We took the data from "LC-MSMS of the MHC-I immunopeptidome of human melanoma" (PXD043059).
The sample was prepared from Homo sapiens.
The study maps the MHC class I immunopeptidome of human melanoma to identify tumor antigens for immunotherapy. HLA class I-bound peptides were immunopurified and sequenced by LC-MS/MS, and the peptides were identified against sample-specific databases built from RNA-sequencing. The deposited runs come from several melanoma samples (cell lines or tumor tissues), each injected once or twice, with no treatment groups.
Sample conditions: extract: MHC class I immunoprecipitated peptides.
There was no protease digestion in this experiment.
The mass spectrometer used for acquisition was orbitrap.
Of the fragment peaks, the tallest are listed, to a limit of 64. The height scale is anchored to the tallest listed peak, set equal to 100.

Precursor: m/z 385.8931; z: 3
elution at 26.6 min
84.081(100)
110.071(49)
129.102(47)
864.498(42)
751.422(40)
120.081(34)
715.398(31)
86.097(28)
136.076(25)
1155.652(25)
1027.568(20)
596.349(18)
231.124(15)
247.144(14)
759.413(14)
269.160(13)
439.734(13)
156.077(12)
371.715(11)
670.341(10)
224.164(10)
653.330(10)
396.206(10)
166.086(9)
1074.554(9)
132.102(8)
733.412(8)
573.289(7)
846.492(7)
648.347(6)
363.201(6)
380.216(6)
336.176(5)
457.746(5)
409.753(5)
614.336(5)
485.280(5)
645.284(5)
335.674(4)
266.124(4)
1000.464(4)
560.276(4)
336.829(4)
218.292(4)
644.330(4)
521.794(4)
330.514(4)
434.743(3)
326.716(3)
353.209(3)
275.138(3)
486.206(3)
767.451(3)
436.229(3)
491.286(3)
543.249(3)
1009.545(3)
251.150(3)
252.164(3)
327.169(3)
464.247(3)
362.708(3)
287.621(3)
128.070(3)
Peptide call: KYPDRVKHL
P(correct): 99%
PTMs: none | Elemental formula: C53H86N16O13 | Precursor error: +1.2 ppm | Share of listed intensity explained: 44% | Cleavages seen: 7 of 8
Marked peaks: 132.102 y1, 269.160 y2, 326.716 y5++, 767.451 y6, 864.498 y7, 1027.568 y8, 759.413 b6, 251.150 y2-H2O, 846.492 y7-H2O, 275.138 b2-NH3, 596.349 int(PDRVK), 733.412 int(PDRVKH), 84.081 K-NH3 immonium, 86.097 L/I immonium, 110.071 H immonium, 136.076 Y immonium